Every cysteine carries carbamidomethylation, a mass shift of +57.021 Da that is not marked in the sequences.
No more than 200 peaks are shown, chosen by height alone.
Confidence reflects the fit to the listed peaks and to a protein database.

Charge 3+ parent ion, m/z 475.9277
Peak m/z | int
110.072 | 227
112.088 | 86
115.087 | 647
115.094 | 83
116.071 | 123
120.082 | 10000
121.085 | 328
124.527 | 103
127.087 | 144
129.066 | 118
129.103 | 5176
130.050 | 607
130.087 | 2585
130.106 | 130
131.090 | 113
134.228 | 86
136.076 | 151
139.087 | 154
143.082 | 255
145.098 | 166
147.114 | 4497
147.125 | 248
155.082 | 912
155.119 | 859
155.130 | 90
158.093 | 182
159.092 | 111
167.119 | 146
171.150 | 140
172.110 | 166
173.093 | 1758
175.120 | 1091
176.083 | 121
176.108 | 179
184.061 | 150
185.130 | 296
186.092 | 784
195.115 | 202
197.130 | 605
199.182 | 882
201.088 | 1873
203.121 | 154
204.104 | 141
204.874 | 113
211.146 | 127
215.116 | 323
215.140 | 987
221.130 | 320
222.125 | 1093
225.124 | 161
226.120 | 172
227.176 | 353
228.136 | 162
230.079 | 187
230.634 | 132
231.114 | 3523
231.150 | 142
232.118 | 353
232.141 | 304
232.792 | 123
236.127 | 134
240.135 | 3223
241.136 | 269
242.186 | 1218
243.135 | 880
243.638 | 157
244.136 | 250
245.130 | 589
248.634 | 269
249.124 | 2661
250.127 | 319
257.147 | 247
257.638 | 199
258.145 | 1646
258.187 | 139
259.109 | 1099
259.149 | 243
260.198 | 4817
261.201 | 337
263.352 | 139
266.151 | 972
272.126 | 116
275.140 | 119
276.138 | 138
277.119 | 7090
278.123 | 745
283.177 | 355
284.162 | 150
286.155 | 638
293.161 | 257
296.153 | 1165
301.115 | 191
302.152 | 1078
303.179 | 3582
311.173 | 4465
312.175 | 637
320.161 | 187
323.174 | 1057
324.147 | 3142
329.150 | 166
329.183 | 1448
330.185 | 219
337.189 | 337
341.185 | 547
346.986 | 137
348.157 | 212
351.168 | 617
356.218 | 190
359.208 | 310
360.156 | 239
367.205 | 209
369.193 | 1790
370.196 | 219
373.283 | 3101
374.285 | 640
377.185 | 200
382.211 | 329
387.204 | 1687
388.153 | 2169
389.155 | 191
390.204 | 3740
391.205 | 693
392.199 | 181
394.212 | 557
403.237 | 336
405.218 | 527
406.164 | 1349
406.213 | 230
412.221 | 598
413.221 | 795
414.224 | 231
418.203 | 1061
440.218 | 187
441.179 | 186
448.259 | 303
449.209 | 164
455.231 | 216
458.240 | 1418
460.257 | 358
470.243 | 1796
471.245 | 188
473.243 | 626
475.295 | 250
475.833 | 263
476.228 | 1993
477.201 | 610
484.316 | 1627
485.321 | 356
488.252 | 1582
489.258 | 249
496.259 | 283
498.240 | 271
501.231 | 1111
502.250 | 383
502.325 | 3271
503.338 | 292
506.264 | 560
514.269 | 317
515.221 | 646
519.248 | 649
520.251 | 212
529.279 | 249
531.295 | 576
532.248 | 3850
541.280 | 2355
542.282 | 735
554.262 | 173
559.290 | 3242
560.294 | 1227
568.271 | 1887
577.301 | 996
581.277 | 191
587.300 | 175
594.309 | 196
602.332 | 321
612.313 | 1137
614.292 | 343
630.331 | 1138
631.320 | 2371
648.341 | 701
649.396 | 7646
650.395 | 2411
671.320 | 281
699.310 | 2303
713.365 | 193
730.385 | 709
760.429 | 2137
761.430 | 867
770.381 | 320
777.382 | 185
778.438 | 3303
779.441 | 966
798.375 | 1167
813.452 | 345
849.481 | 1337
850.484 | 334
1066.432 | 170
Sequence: EKFTAAEFEILK, 99%
Modifications: none
Calculated mass: 1424.7551 Da
Error: +4.3 ppm
Protein: Intraflagellar transport protein 52 homolog (IFT52, Q9Y366)
Residues: 63-74
Organism: Homo sapiens
Neutral mass: 1424.761 Da
Explained peaks: int AA-CO at 115.087 | immonium F at 120.082 | immonium F isotope at 121.085 | y1-H2O at 129.103 | y1-NH3 at 130.087 | y1-H2O isotope at 130.106 | y1-NH3 isotope at 131.090 | int AA at 143.082 | int TA-CO at 145.098 | y1 at 147.114 | int TA-H2O at 155.082 | int TA at 173.093 | int IL-CO at 199.182 | int AE at 201.088 | int EI-CO at 215.140 | int FT-CO at 221.130 | int EI-H2O at 225.124 | int IL at 227.176 | int FT-H2O at 231.114 | int FT-H2O isotope at 232.118 | b2-H2O at 240.135 | b2-H2O isotope at 241.136 | y2-H2O at 242.186 | int EI at 243.135 | int EI isotope at 244.136 | int FT at 249.124 | int FT isotope at 250.127 | b2 at 258.145 | int EF-H2O at 259.109 | b2 isotope at 259.149 | y2 at 260.198 | y2 isotope at 261.201 | int AAE at 272.126 | int EF at 277.119 | int EF isotope at 278.123 | int FTA-H2O at 302.152 | int FTA at 320.161 | int AEF at 348.157 | int EIL at 356.218 | y3 at 373.283 | y3 isotope at 374.285 | b3-H2O at 387.204 | int EFE-H2O at 388.153 | int EFE-H2O isotope at 389.155 | int FEI at 390.204 | int FEI isotope at 391.205 | b3 at 405.218 | int EFE at 406.164 | int KFTA at 448.259 | int AEFE at 477.201 | y4-H2O at 484.316 | y4-H2O isotope at 485.321 | b4-H2O at 488.252 | b4-H2O isotope at 489.258 | y4 at 502.325 | b4 at 506.264 | int EFEI at 519.248 | int EFEI isotope at 520.251 | b5-H2O at 559.290 | b5-H2O isotope at 560.294 | b5 at 577.301 | b6-H2O at 630.331 | b6 at 648.341 | y5 at 649.396 | y5 isotope at 650.395 | y6-H2O at 760.429 | y6-H2O isotope at 761.430 | b7 at 777.382 | y6 at 778.438 | y6 isotope at 779.441 | y7 at 849.481 | y7 isotope at 850.484

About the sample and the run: Species sampled: Homo sapiens. Proteins were digested with trypsin. MS2 fragmentation method: HCD.